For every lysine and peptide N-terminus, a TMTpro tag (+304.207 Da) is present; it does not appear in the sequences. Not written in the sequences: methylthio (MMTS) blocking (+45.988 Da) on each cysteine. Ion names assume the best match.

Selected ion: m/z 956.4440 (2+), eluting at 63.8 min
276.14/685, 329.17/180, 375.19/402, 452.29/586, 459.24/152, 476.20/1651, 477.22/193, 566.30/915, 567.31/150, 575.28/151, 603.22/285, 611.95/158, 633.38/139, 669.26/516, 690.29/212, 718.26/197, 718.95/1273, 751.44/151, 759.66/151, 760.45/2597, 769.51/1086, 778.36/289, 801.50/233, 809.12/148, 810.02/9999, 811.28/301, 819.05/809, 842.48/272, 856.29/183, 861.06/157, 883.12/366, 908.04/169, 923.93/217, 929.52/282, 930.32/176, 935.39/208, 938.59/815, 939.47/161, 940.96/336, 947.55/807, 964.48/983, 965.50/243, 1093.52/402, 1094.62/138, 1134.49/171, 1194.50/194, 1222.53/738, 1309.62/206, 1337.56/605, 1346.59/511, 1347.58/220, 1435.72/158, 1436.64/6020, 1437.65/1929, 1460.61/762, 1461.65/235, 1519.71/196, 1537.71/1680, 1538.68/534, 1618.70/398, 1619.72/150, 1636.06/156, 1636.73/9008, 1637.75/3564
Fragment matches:
mz,ion
276.14,y2 +QE
375.19,y3 +V
476.20,y4 +T
575.28,y5 +V
690.29,y6 +D
1346.59,y12
1460.61,y13 +N
452.29,b1 +F
566.30,b2 +N
778.36,b4 +PD
964.48,b6 +GE
1093.52,b7 +E
1222.53,b8 +E
1337.56,b9 +D
1436.64,b10 +V
1537.71,b11 +T
1636.73,b12 +V
801.50,y7-H2O
760.45,b4-H2O
1519.71,b11-H2O
1618.70,b12-H2O
1309.62,a9
947.55,precursor-H2O^2+
477.22,y4 isotope
567.31,b2 isotope
965.50,b6 isotope
1094.62,b7 isotope
1347.58,y12 isotope
1437.65,b10 isotope
1461.65,y13 isotope
1538.68,b11 isotope
1637.75,b12 isotope
Putative peptide: FNPDGEEEDVTVQE [almost certain]
Modifications: only the fixed ones | Molecular formula: C75[13C]7H123N17[15N]2O33 | Precursor mass error: +1.5 ppm | Backbone bonds with an ion: 10 of 13 | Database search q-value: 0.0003 | Source protein: Centrosomal protein of 170 kDa (CEP170, Q5SW79) | Residues the ladder does not order: P3-D4, G5-E6, Q13-E14

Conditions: Source organism: Homo sapiens. Conditions of this sample: strain: neuroblastoma cell line expressing inducible ALK-BirA*; material: cells; extract: streptavidin pull-down of biotinylated proteins. enzyme=trypsin. MS2 spectra: CID, acquired on Orbitrap Fusion Lumos. The fragment scans are low resolution (about ±0.5 m/z).